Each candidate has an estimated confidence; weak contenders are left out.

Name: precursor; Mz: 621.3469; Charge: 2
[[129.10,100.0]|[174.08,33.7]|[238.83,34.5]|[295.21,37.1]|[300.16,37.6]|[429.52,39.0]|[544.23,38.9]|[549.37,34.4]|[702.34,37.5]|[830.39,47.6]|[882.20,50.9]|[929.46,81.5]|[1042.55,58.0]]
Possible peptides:
1. KAIVQYYQTK | probable, 90%
Chemical formula: C58H92N14O16; Theoretical neutral mass: 1240.6816 Da; Matched intensity: 57%; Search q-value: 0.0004; Protein: alanine transaminase (CPZ25_008650, A0A4V1GLY4); Protein positions: 79-88; Protein's organism: Eubacterium maltosivorans; Order taken from the database: K1-A2, Y6-K10
Identified fragments:
[[129.10,100.0] [y1-H2O]|[174.08,33.7] [unassigned]|[238.83,34.5] [unassigned]|[295.21,37.1] [b3-H2O]|[300.16,37.6] [unassigned]|[429.52,39.0] [unassigned]|[544.23,38.9] [unassigned]|[549.37,34.4] [unassigned]|[702.34,37.5] [y5]|[830.39,47.6] [y6]|[882.20,50.9] [unassigned]|[929.46,81.5] [y7]|[1042.55,58.0] [y8]]

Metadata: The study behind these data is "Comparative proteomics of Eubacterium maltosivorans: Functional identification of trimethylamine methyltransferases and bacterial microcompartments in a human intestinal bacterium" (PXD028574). In terms of species, the sample is from Eubacterium maltosivorans. Experimental condition: material: cells; medium: basal medium with 2.5 g/L peptone and 2.5 g/L yeast extract; treatment: betaine; dose: 20 mM; time: late exponential phase. Proteolysis: trypsin. The measurements used Orbitrap Exploris 480 as the mass spectrometer and HCD for fragmentation.